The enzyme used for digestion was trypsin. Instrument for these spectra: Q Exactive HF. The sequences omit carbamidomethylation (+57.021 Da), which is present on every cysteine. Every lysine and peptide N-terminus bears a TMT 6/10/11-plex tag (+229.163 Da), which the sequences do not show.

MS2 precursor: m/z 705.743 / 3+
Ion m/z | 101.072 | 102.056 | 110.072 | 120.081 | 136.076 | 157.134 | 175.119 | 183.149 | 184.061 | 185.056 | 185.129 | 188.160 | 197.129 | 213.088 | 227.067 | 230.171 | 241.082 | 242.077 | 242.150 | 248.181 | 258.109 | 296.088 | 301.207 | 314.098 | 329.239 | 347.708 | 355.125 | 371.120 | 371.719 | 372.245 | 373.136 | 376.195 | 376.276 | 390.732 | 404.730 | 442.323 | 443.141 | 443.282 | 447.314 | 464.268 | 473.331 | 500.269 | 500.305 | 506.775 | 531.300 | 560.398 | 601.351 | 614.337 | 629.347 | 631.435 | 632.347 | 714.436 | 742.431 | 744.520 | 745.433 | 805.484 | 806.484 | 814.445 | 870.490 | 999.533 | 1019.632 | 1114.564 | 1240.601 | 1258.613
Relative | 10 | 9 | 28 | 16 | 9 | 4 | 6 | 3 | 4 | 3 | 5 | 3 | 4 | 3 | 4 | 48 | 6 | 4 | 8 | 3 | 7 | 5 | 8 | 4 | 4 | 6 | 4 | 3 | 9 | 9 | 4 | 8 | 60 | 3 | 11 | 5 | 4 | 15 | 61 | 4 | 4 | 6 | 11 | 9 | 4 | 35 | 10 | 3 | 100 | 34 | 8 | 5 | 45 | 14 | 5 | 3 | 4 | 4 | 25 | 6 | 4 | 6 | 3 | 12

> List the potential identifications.
  AAAGELQEDSGLLALAK	high

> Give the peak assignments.
Imm-Q = 101.07, Imm-E = 102.06, internal LA-CO = 157.13, internal LA = 185.13, whole tag = 230.17, internal LQ = 242.15, internal QE = 258.11, b1 = 301.21, internal QED-H2O = 355.13, b2 = 372.25, internal QED = 373.14, y1 = 376.28, b3 = 443.28, y2 = 447.31, b4 = 500.31, y3 = 560.40, a5 = 601.35, b5 = 629.35, y4 = 631.44, a6 = 714.44, b6 = 742.43, y5 = 744.52, b7 = 870.49, b8 = 999.53, b9 = 1114.56, b11-H2O = 1240.60, b11 = 1258.61

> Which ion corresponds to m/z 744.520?
m/z 744.520 is identified as y5, representing the last 5 residues (LALAK), charge 1+.

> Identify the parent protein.
EF-hand domain-containing protein D1 (Efhd1, Q9D4J1), residues 159 to 175.

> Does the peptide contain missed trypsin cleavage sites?
No site was missed.

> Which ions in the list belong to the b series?
b1, b2, b3, b4, b5, b6, b7, b8, b9 and b11.